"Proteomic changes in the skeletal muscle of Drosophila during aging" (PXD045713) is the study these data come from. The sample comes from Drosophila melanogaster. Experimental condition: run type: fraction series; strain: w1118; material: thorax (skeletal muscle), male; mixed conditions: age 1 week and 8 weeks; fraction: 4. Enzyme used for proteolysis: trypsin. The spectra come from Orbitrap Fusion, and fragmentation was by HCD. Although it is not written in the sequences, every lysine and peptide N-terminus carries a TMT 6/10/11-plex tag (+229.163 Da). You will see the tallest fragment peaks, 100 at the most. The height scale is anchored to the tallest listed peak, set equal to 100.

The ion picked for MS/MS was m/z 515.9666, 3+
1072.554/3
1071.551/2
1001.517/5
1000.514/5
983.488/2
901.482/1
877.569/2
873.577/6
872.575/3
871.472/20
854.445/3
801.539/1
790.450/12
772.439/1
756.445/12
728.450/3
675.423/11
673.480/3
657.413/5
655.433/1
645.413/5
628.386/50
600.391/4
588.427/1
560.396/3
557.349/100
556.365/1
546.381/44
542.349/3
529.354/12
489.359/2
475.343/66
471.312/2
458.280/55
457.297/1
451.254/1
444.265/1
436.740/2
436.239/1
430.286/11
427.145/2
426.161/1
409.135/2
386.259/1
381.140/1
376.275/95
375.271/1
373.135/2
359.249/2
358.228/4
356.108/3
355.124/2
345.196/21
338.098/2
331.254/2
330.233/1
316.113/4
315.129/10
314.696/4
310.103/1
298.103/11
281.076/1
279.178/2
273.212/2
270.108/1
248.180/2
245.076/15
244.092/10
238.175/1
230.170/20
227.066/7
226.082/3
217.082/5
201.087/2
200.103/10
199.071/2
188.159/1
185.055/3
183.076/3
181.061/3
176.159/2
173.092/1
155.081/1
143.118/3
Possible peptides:
1) DLVAQDEAVK - firm
Modified residues: only the fixed ones | Chemical formula: C62[13C]8H118N14[15N]2O22 | Monoisotopic mass: 1544.8816 Da | Precursor error: -2.3 ppm | Matched intensity: 87% | Cleavages seen: 9 of 9 | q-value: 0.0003 | Source protein: LD27185p (GstO2, Q7K206) | Location: 228-237 | Species: Drosophila melanogaster | Precursor neutral mass: 1544.878 Da
Matched peaks:
  376.28 y1
  475.34 y2
  238.18 y2++
  546.38 y3
  675.42 y4
  790.45 y5
  345.20 b1
  458.28 b2
  557.35 b3
  628.39 b4
  756.45 b5
  871.47 b6
  1000.51 b7
  1071.55 b8
  359.25 y1-NH3
  657.41 y4-H2O
  772.44 y5-H2O
  901.48 y6-NH3
  854.45 b6-NH3
  983.49 b7-NH3
  430.29 a2
  529.35 a3
  600.39 a4
  728.45 a5
  173.09 int. EA-CO
  183.08 int. EA-H2O
  200.10 int. AQ
  201.09 int. EA
  217.08 int. DE-CO
  227.07 int. DE-H2O
  244.09 int. QD
  245.08 int. DE
  298.10 int. DEA-H2O
  315.13 int. AQD
  316.11 int. DEA
  355.12 int. QDE-H2O
  373.14 int. QDE
  230.17 whole tag
  1001.52 b7 iso1